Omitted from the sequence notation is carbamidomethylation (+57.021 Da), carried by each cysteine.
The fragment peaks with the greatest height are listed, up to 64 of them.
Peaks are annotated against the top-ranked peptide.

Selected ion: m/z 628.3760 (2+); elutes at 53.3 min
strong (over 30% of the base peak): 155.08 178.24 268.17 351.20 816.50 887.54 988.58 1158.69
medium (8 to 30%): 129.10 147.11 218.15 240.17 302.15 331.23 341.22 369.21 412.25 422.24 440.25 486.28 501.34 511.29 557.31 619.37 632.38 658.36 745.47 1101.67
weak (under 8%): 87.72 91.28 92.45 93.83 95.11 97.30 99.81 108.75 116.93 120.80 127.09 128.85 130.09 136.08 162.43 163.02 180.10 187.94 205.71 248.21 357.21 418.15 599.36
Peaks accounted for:
- 147.11: y1
- 218.15: y2
- 331.23: y3
- 501.34: y5
- 632.38: y6
- 745.47: y7
- 816.50: y8
- 887.54: y9
- 988.58: y10
- 1101.67: y11
- 1158.69: y12
- 155.08: b2
- 268.17: b3
- 369.21: b4
- 440.25: b5
- 511.29: b6
- 129.10: y1-18
- 130.09: y1-17
- 351.20: b4-18
- 422.24: b5-18
- 127.09: a2
- 240.17: a3
- 341.22: a4
- 412.25: a5
- 619.37: parent-18(2+)
- 302.15: int IMG
- 357.21: int LTAA
Ranking:
* PGLTAAIMGILAK - 0.99
Calculated mass: 1254.7370 Da
Precursor mass error: +0.4 ppm
Backbone bonds with an ion: 11 of 12
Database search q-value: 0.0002
Neutral mass: 1254.737 Da
Order not fixed by the main ion series: G9-I10

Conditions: Sample source (organism): Prevotella intermedia ATCC 25611 = DSM 20706. Proteins were subjected to digestion with trypsin. Mass spectrometer Orbitrap Fusion Lumos, fragmentation HCD.